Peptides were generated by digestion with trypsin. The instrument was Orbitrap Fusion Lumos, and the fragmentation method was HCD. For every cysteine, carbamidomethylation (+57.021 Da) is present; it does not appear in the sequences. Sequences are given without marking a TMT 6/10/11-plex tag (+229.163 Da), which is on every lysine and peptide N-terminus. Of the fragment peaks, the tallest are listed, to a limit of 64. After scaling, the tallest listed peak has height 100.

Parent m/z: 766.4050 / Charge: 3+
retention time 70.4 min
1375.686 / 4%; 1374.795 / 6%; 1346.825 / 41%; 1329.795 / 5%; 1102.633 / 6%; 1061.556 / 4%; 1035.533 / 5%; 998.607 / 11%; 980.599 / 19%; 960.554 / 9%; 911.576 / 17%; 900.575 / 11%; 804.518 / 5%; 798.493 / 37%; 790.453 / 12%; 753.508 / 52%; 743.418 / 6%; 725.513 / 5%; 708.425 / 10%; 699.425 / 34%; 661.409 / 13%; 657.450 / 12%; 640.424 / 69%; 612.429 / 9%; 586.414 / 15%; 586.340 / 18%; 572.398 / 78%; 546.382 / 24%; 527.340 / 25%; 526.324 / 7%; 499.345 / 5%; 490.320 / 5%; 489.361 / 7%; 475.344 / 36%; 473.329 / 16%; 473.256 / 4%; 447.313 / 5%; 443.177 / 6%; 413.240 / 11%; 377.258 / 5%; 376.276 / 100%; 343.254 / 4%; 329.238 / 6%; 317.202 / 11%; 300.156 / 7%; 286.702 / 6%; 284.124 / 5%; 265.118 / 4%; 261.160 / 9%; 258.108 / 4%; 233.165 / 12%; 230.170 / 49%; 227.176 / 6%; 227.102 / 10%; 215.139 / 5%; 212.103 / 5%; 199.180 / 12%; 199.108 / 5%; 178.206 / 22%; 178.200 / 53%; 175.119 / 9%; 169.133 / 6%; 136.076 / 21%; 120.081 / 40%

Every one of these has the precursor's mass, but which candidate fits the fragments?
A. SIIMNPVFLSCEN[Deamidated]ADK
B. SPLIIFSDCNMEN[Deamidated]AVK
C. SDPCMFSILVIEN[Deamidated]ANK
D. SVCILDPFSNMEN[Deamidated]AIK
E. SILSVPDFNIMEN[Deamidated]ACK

B - SPLIIFSDCNMEN[Deamidated]AVK. How many b and y ions match? 2 for A, 12 for B, 3 for C, 3 for D and 2 for E.

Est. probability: 99%
Peaks accounted for: {"376.276": "y1", "640.424": "b4", "753.508": "b5", "230.170": "tag ion", "120.081": "imm(F)", "475.344": "y2", "527.340": "b3", "546.382": "y3", "661.409": "y4", "790.453": "y5", "317.202": "b1", "900.575": "b6", "612.429": "a4", "1102.633": "b8", "499.345": "a3", "1035.533": "y7", "725.513": "a5"}